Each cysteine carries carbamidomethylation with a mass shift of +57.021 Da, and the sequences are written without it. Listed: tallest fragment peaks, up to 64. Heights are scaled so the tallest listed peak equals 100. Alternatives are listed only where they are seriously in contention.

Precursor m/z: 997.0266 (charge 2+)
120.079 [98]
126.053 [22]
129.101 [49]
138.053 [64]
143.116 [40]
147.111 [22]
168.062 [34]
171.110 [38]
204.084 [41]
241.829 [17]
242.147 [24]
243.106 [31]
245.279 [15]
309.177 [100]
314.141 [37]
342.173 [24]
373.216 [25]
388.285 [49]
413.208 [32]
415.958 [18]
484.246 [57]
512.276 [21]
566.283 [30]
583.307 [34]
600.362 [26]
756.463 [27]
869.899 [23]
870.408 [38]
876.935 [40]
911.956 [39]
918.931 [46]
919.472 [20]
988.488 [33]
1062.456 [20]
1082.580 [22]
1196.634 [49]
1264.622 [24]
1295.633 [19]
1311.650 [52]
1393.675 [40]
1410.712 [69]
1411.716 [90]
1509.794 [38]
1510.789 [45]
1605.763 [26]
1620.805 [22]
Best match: AVANQVVDNYYRPDLKK [0.99]
Calculated monoisotopic mass: 1992.0429 Da
Share of listed intensity explained: 59%
Backbone bonds with an ion: 11 of 16
Protein: Large ribosomal subunit protein eL28z (RPL28A, O82204)
Residues: 100-116
Order not fixed by the main ion series: A1-V2, N4-Q5, P13-D14, L15-K16
Assigned peaks: 129.10 is y1-H2O; 143.12 is a2; 147.11 is y1; 171.11 is b2; 242.15 is b3; 314.14 is internal ANQ; 342.17 is internal NQV; 388.29 is y3; 413.21 is internal VANQ; 484.25 is b5; 566.28 is b6-NH3; 583.31 is b6; 600.36 is y5; 756.46 is y6; 911.96 is y15++; 988.49 is prec-NH3++; 1082.58 is y8; 1196.63 is y9; 1311.65 is y10; 1393.68 is b12; 1410.71 is y11; 1411.72 is y11 isotope; 1509.79 is y12; 1510.79 is y12 isotope; 1605.76 is b14; 1620.81 is y13-NH3

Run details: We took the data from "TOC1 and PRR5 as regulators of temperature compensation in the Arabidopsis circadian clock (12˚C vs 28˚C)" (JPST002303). Source organism: Arabidopsis thaliana. Proteolysis was carried out with trypsin. Run on Orbitrap Exploris 480, fragmented with HCD.